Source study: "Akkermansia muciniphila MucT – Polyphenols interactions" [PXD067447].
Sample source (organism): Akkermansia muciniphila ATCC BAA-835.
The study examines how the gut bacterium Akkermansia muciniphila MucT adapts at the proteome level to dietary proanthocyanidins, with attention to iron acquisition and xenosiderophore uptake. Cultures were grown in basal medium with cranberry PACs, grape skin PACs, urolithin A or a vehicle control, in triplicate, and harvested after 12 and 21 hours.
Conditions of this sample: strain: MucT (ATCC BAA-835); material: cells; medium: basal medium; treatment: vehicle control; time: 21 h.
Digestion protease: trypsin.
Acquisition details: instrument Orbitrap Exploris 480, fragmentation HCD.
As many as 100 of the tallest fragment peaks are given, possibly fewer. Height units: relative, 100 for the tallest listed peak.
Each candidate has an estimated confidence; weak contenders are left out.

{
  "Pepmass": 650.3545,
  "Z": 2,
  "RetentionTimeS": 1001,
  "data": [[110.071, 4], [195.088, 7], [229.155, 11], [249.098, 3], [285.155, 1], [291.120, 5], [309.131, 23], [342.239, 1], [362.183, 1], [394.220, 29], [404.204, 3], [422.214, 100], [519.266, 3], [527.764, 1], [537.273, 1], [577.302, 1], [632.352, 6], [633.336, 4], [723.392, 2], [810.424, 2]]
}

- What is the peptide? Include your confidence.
  [-17.0265]-QHLKSPWGHVK
Estimated confidence: 0.99

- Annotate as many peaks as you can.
  422.214 = b7-NH3++ | 229.155 = y2-NH3+ | 195.088 = int GH | 110.071 = Imm-H | 249.098 = b2+ | 810.424 = y7+ | 723.392 = y6+ | 527.764 = b9++ | 577.302 = b5+ | 362.183 = b3+